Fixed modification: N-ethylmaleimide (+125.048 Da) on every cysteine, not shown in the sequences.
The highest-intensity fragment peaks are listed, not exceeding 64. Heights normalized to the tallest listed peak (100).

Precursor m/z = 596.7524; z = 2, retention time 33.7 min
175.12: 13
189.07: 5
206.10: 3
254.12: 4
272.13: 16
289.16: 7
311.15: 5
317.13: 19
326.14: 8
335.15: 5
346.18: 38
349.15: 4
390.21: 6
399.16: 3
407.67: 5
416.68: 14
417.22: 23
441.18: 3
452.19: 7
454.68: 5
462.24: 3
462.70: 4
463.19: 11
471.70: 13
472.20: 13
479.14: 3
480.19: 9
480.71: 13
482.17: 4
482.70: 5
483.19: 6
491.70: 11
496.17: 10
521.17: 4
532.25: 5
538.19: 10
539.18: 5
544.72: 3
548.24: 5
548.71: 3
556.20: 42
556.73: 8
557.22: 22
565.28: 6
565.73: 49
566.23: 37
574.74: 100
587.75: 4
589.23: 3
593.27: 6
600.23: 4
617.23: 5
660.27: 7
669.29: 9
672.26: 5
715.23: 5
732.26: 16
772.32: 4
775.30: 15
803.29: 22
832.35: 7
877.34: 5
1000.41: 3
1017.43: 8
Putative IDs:
  MGQYLDATNR plus an aluminium ion in place of three protons (+23.958 Da), site not determined	90%
Assignments:
| m/z | ion |
|---|---|
| 175.12 | y1 |
| 189.07 | b2 |
| 272.13 | y2-NH3 |
| 289.16 | y2 |
| 317.13 | b3 |
| 390.21 | y3 |
| 452.19 | a4 |
| 480.19 | b4 |
| 565.28 | a5 |
| 587.75 | prec-H2O^2 |
| 593.27 | b5 |
| 600.23 | y5 |
| 715.23 | b6-NH3 |
| 732.26 | b6 |
| 775.30 | a7 |
| 803.29 | b7 |

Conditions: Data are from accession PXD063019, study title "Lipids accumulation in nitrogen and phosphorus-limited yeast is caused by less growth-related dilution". The study covers Yarrowia lipolytica and Rhodotorula toruloides. The sample: strain: IFO0880; material: cells; method: label-free data-dependent acquisition, Orbitrap Fusion Lumos. Proteolysis: trypsin. MS2 fragmentation method: HCD.